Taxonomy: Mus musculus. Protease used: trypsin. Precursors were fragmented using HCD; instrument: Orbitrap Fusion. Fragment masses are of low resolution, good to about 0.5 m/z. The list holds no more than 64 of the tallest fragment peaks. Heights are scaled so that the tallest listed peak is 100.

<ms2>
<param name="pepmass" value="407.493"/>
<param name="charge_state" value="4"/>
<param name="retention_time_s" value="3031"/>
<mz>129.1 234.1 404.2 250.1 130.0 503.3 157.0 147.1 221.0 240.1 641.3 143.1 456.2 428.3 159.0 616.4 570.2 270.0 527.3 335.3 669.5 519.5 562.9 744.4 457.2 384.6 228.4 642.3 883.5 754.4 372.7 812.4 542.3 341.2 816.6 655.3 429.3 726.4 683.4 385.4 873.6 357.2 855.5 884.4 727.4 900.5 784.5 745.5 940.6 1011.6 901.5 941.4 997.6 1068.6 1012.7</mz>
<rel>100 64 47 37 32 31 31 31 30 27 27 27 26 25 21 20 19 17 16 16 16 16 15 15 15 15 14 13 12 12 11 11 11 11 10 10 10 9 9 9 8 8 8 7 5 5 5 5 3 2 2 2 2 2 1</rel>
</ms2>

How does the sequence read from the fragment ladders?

The precursor at m/z 407.493, charge 4+, has a neutral mass of 1625.943 Da.

Stepping through the y ions from the C-terminus, beginning from water plus a proton (19.018):
y1 147.1: +128.1 = K/Q
y2 234.1: +87.0 = S
y4 404.2: +170.1 = perhaps A + V, or G + L/I (order unknown)
y5 503.3: +99.1 = V
y6 616.4: +113.1 = L/I
y7 744.4: +128.0 = K/Q
y8 873.6: +129.2 = E
What remains between the final y ion and the whole peptide (MH+)? 753.4 = an open gap

In the b series, reading runs from the N-terminus and begins at a proton (1.007):
b? 341.2: +340.2 = an open gap
b? 456.2: +115.0 = D
b? 527.3: +71.1 = A
b? 641.3: +114.0 = tentatively N, or G + G
b? 754.4: +113.1 = L/I
b? 883.5: +129.1 = E
b? 1011.6: +128.1 = K/Q

Combined: [gap 340.2]DA[gap 114.0]LE(K/Q)LV[gap 170.1]S(K/Q). These steps give only the mass of each gap. Any L could be I.

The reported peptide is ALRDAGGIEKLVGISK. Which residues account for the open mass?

Gap 340.2 -> ALR (340.222)
Gap 114.0 -> GG (114.043)
Gap 170.1 -> GI (170.106)
Calculated mass 1625.946 Da; observed 1625.943 Da.

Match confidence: very strong
Matched peaks: 129.1 y1-H2O; 147.1 y1; 157.0 a2; 234.1 y2; 341.2 b3; 372.7 y7^2; 404.2 y4; 456.2 b4; 503.3 y5; 519.5 y15^3; 527.3 b5; 562.9 b11^2; 616.4 y6; 641.3 b7; 642.3 b7 13C; 726.4 y7-H2O; 727.4 y7-H2O 13C; 744.4 y7; 745.5 y7 13C; 754.4 b8; 855.5 y8-H2O; 873.6 y8; 883.5 b9; 884.4 b9 13C; 1011.6 b10; 1012.7 b10 13C